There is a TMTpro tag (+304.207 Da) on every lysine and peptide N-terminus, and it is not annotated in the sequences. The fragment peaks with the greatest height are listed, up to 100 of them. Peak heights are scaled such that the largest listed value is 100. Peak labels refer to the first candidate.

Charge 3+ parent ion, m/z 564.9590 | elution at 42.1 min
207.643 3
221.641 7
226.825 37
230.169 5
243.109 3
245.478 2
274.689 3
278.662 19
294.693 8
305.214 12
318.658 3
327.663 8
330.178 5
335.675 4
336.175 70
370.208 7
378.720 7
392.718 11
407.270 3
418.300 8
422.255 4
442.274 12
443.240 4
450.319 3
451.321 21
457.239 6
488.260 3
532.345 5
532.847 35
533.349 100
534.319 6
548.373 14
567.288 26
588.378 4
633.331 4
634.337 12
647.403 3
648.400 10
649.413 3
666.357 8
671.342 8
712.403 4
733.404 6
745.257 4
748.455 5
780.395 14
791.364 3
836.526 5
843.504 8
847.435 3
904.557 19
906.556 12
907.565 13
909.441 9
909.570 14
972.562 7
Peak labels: 221.641 b1^2, 278.662 b2^2, 305.214 intact tag, 327.663 b3-17^2, 330.178 y3-17, 336.175 b3^2, 392.718 b4^2, 442.274 b1, 457.239 b5^2, 567.288 y5, 666.357 y6, 671.342 b3, 780.395 y7, 909.441 y8
Match: HNDLENVGYTAR (prob. 0.99)
Mods: only the fixed ones
Elemental formula: C66[13C]7H114N20[15N]2O24
Theoretical neutral mass: 1691.8552 Da
Precursor error: -0.0 ppm
Matched intensity: 33%
Bonds covered: 7 of 11
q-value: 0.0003
Neutral mass: 1691.855 Da

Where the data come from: Protease: trypsin. Instrument for these spectra: Orbitrap Fusion Lumos.